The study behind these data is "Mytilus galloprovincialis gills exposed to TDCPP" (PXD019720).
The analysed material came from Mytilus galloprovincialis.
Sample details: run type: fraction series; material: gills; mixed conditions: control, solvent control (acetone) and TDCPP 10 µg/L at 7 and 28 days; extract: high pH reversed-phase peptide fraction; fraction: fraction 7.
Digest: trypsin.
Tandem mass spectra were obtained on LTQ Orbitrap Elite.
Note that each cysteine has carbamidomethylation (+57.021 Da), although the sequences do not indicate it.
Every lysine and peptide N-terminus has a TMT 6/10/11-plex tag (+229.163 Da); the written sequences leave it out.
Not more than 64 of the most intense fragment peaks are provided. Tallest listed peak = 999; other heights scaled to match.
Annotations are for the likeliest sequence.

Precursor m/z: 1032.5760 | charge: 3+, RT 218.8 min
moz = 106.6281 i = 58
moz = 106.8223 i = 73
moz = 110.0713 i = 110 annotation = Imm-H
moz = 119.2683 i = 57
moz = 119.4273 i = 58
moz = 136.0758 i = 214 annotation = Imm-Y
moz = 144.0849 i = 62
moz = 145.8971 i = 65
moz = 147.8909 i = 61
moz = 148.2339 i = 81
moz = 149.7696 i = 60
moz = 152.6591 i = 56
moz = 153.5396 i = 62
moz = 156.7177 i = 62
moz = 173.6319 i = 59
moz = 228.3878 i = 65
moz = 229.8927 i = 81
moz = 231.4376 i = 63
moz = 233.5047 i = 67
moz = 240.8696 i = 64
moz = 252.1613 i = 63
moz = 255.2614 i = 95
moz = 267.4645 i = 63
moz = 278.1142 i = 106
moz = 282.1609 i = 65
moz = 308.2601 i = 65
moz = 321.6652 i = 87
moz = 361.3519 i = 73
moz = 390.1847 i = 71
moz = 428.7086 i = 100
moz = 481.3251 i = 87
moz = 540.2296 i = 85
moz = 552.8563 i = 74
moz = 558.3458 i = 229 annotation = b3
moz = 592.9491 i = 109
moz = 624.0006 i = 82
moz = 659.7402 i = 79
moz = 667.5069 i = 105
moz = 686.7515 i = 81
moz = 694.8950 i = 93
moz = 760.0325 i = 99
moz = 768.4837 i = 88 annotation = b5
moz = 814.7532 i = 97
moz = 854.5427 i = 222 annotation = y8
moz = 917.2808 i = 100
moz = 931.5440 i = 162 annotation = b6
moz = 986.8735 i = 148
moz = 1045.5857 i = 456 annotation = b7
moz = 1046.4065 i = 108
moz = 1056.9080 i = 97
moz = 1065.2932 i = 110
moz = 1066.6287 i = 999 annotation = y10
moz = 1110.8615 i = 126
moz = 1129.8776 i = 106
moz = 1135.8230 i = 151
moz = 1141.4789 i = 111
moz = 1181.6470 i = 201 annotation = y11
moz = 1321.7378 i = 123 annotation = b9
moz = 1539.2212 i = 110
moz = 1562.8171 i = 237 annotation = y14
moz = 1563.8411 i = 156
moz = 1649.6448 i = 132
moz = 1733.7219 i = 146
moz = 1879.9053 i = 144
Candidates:
1. TINPLYNYILVPFHDPDIGPVIVTR 0.90
Calculated monoisotopic mass: 3094.7058 Da
Precursor mass error: +0.1 ppm
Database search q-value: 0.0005
From protein: Hemicentin (MGAL_10B014666, A0A8B6H3R2)
Species: Mytilus galloprovincialis
Stretches of unproven order: T1-N3, P4-L5, Y8-I9, L10-V11, P12-H14, P16-D17, I18-R25